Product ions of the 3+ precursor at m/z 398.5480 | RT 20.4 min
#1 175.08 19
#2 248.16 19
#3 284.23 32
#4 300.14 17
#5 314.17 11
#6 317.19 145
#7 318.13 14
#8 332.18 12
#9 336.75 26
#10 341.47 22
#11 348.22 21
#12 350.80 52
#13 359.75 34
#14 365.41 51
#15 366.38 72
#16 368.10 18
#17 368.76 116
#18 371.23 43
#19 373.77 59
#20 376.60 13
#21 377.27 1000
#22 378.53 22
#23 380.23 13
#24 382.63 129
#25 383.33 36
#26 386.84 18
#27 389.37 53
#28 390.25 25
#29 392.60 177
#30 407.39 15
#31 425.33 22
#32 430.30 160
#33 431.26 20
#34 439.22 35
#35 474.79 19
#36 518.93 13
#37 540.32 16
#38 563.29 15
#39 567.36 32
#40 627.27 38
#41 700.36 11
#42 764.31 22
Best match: [+229.1629]-M[+15.9949]YSHIAAR
ID confidence: 99%
Modified residues: a TMT 6/10/11-plex tag on the N-terminus and oxidation on M1; Molecular formula: C49[13C]4H85N14[15N]O14S; Monoisotopic mass: 1192.6226 Da; Precursor error: -0.3 ppm; Intensity explained: 69%; Source protein: Unhealthy ribosome biogenesis protein 2 homolog (URB2, Q14146); Organism: Homo sapiens; Precursor neutral mass: 1192.622 Da
Matched peaks:
#1 175.08 19 <?>
#2 248.16 19 <?>
#3 284.23 32 <y5 2+>
#4 300.14 17 <?>
#5 314.17 11 <?>
#6 317.19 145 <y3>
#7 318.13 14 <?>
#8 332.18 12 <?>
#9 336.75 26 <?>
#10 341.47 22 <?>
#11 348.22 21 <?>
#12 350.80 52 <?>
#13 359.75 34 <?>
#14 365.41 51 <?>
#15 366.38 72 <?>
#16 368.10 18 <?>
#17 368.76 116 <?>
#18 371.23 43 <?>
#19 373.77 59 <b4-H2O 2+>
#20 376.60 13 <?>
#21 377.27 1000 <b1>
#22 378.53 22 <?>
#23 380.23 13 <?>
#24 382.63 129 <b4 2+>
#25 383.33 36 <?>
#26 386.84 18 <?>
#27 389.37 53 <?>
#28 390.25 25 <?>
#29 392.60 177 <p-H2O 3+>
#30 407.39 15 <?>
#31 425.33 22 <?>
#32 430.30 160 <y4>
#33 431.26 20 <y4 isotope>
#34 439.22 35 <b5 2+>
#35 474.79 19 <?>
#36 518.93 13 <?>
#37 540.32 16 <?>
#38 563.29 15 <?>
#39 567.36 32 <y5>
#40 627.27 38 <b3>
#41 700.36 11 <?>
#42 764.31 22 <b4>

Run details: Sample source (organism): Homo sapiens. Recorded for this sample: fraction: 17. Digestion: trypsin. Note that the data were acquired on Orbitrap Fusion Lumos with CID fragmentation. Fragments were measured at unit resolution, so match them within 0.5 m/z.